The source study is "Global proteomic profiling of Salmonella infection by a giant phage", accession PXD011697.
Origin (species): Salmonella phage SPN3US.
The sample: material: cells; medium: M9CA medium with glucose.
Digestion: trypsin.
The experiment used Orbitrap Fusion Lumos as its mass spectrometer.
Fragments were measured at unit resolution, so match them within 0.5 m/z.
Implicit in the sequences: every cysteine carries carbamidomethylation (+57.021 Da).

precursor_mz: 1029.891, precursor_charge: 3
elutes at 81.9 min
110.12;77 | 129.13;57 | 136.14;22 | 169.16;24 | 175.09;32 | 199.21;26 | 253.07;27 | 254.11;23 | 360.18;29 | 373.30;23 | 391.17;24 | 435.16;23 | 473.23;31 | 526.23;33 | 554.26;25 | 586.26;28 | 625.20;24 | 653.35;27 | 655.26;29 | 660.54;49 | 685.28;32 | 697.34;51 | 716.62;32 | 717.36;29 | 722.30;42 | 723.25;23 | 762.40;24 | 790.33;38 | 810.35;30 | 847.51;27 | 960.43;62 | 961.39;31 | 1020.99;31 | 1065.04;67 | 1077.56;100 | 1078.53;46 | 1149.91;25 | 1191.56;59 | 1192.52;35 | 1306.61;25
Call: FKDYVHGIPVYLIVHDNPGLLGSGAHLR - near certain, 99%
PTMs: none
Elemental formula: C144H219N39O37
Share of listed intensity explained: 70%
Backbone bonds with an ion: 15 of 27
Fragment matches:
175.09  y1
697.34  y7
810.35  y8
1077.56  y11
1191.56  y12
1306.61  y13
722.30  y14^2+
1065.04  y20^2+
1149.91  y22^2+
391.17  b3
554.26  b4
653.35  b5
790.33  b6
847.51  b7
960.43  b8
660.54  b11^2+
717.36  b12^2+
526.23  a4
625.20  a5
762.40  a6
110.12  imm(H)
136.14  imm(Y)
961.39  b8 M+1
1078.53  y11 M+1
1192.52  y12 M+1